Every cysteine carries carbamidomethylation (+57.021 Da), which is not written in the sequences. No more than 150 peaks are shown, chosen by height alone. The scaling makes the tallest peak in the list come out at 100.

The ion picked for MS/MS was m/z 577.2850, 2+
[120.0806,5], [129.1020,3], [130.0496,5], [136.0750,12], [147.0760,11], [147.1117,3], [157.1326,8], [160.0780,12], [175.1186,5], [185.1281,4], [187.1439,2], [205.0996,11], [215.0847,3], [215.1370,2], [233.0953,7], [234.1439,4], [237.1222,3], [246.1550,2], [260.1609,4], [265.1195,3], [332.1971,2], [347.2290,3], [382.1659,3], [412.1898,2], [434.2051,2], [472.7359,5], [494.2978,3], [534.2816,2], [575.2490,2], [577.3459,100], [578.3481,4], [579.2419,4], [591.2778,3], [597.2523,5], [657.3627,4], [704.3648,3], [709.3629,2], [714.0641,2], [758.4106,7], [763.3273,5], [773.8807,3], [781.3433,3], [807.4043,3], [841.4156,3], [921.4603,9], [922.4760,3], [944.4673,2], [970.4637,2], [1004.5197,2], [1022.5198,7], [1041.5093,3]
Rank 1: MTYTYFISK (99%)
Mods: none
Formula: C55H80N10O15S
Precursor error: +2.5 ppm
Explained intensity: 28%
Bond coverage: 8 of 8
Precursor neutral mass: 1152.555 Da
Fragment assignments: 120.0806: imm F; 129.1020: y1-H2O; 136.0750: imm Y; 147.1117: y1; 205.0996: a2; 215.0847: b2-H2O; 233.0953: b2; 234.1439: y2; 347.2290: y3; 412.1898: int. TYF; 494.2978: y4; 575.2490: int. YTYF; 657.3627: y5; 758.4106: y6; 921.4603: y7; 1004.5197: y8-H2O; 1022.5198: y8

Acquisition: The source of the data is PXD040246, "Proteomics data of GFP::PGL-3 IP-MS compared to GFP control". Sample organism: Caenorhabditis elegans. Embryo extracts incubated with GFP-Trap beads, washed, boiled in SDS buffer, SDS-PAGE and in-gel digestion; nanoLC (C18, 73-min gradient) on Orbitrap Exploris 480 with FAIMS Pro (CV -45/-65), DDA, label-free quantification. The sample: material: embryos; treatment: heat stress (26 °C); extract: GFP-Trap immunoprecipitation. The digesting enzyme was trypsin. For these measurements the instrument was Orbitrap Exploris 480 and fragmentation was done by HCD.